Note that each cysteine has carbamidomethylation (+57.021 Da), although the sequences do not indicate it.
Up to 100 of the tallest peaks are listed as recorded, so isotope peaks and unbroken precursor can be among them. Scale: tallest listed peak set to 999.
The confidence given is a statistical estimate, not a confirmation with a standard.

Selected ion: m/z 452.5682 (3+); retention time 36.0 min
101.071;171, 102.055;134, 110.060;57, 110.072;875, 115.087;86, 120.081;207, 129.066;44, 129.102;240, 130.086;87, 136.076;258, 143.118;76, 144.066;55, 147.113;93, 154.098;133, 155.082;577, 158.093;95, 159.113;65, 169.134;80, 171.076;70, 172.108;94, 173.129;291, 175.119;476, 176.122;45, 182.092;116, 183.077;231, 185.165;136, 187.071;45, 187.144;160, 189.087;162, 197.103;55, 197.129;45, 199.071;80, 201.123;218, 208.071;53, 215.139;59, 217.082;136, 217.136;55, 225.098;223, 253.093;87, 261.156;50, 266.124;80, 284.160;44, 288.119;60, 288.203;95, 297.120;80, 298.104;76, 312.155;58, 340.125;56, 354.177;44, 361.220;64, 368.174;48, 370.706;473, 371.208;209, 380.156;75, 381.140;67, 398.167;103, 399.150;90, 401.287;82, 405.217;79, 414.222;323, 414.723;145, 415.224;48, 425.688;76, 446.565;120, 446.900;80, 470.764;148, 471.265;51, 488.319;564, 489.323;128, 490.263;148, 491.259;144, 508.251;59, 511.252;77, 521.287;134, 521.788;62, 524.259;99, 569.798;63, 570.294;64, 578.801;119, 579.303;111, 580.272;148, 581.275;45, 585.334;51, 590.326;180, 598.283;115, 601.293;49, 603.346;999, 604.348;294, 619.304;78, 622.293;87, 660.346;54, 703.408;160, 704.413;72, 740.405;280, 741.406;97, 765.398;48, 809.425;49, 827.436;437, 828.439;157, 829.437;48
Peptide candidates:
#1 QADTLSHDSLIR	0.99
Modifications: none; Monoisotopic mass: 1354.6841 Da; Protein: Direct IAP-binding protein with low pI (LOC127362696, A0A8C4DRK7); Measured neutral mass: 1354.683 Da; Order not shown by the fragments: Q1-A2
Explained peaks:
mz,ion
101.071,a1+
110.072,immonium H
158.093,y1-NH3+
172.108,a2+
173.129,internal LS-CO
175.119,y1+
176.122,y1+ isotope
182.092,b2-H2O+
183.077,b2-NH3+
187.071,internal AD
187.144,internal TL-CO
189.087,internal DT-CO
197.103,internal SH-CO
197.129,internal TL-H2O
199.071,internal DT-H2O
201.123,internal LS
215.139,internal TL
217.082,internal DT
225.098,internal SH
253.093,internal HD
288.119,internal ADT
288.203,y2+
297.120,b3-H2O+
298.104,b3-NH3+
340.125,internal SHD
368.174,b7-H2O++
370.706,y6++
371.208,y6++ isotope
398.167,b4-H2O+
399.150,b4-NH3+
401.287,y3+
405.217,y7-H2O++
414.222,y7++
414.723,y7++ isotope
415.224,y7++ 2nd isotope
425.688,b8-H2O++
446.565,p-H2O+++
446.900,p-H2O+++ isotope
470.764,y8++
471.265,y8++ isotope
488.319,y4+
489.323,y4+ isotope
511.252,b5-H2O+
521.287,y9++
521.788,y9++ isotope
569.798,y10-H2O++
570.294,y10-H2O++ isotope
578.801,y10++
579.303,y10++ isotope
585.334,y5-H2O+
598.283,b6-H2O+
603.346,y5+
604.348,y5+ isotope
740.405,y6+
741.406,y6+ isotope
809.425,y7-H2O+
827.436,y7+
828.439,y7+ isotope
829.437,y7+ 2nd isotope

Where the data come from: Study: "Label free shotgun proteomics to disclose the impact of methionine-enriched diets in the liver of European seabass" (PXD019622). The sample was sourced from Dicentrarchus labrax. Sample conditions: material: liver; time: 85 days of feeding. Peptides were produced with trypsin as the protease. The spectra were recorded on Q Exactive.